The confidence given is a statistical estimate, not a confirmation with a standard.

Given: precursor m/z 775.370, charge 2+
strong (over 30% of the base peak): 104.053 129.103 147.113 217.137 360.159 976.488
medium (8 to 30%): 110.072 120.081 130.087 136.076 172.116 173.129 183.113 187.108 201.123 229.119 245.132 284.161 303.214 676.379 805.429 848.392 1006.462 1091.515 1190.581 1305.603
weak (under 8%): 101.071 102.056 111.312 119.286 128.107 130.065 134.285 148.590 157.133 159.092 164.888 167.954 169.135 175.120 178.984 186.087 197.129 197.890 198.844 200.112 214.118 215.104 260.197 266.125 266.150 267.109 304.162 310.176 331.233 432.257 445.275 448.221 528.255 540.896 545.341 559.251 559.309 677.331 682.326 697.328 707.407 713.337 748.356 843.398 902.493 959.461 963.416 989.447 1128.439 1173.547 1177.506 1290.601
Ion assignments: 102.06 (E immonium) | 104.05 (M immonium) | 129.10 (y1-H2O) | 130.09 (y1-NH3) | 147.11 (y1) | 187.11 (int(DV-CO)) | 215.10 (int(DV)) | 217.14 (a2) | 229.12 (int(LD)) | 245.13 (b2) | 303.21 (y2) | 360.16 (b3) | 432.26 (y3) | 545.34 (y4) | 676.38 (y5) | 805.43 (y6) | 959.46 (y8-NH3) | 976.49 (y8) | 1091.52 (y9) | 1173.55 (y10-NH3) | 1190.58 (y10) | 1305.60 (y11)
Likeliest peptide: MLDVDGNEMIERK
P(correct): 0.99
Calculated monoisotopic mass: 1548.7276 Da
Share of listed intensity explained: 61%
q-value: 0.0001
Protein match: Calcium uptake protein 2, mitochondrial (Micu2, Q8CD10)
Precursor neutral mass: 1548.725 Da
Residues whose order the peaks leave open: M1-L2, G6-N7
Further peaks fit a co-eluting peptide: VTTFEHQYVNAIK, charge 2, m/z 775.40; its peaks: 201.12 (b2) | 260.20 (y2) | 331.23 (y3) | 445.28 (y4) | 707.41 (y6) | 843.40 (b7) | 1006.46 (b8)

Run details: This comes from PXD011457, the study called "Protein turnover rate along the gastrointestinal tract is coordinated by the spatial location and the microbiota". The sample was sourced from Mus musculus. The sample: fraction: SAX fraction pH 3. The proteins had been digested by trypsin. The technique used to fragment the peptides was HCD.